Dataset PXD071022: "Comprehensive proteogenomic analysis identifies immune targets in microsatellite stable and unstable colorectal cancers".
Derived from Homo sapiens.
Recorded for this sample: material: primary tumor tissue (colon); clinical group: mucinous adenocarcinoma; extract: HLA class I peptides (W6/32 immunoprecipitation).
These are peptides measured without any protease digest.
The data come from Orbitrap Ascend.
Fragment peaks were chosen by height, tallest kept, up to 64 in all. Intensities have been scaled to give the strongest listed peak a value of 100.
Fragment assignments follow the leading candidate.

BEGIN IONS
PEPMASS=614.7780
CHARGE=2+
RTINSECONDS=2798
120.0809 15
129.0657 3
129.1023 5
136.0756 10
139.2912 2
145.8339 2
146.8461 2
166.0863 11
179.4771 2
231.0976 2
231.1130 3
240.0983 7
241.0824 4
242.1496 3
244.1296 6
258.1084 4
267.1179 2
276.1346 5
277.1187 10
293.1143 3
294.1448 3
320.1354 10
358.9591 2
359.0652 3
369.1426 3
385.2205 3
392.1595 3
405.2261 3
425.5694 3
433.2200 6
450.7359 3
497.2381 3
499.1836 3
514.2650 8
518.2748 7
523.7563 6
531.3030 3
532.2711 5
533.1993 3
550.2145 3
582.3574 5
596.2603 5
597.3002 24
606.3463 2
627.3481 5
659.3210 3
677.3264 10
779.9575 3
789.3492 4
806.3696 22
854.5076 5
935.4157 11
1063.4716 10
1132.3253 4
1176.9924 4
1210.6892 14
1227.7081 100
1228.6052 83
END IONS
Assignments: 120.0809 = imm(F); 136.0756 = imm(Y); 166.0863 = y1+; 276.1346 = y2-H2O+; 277.1187 = y2-NH3+; 294.1448 = y2+; 385.2205 = b3+; 497.2381 = b4-NH3+; 514.2650 = b4+; 550.2145 = internal-QEYE; 659.3210 = b5-H2O+; 677.3264 = b5+; 789.3492 = b6-NH3+; 806.3696 = b6+; 935.4157 = b7+; 1063.4716 = b8+
Ranking:
1. KQQEYEEQF, 0.99
Modified residues: none
Molecular formula: C54H77N13O20
Matched intensity: 26%
Observed mass: 1227.541 Da
Order taken from the database: K1-Q3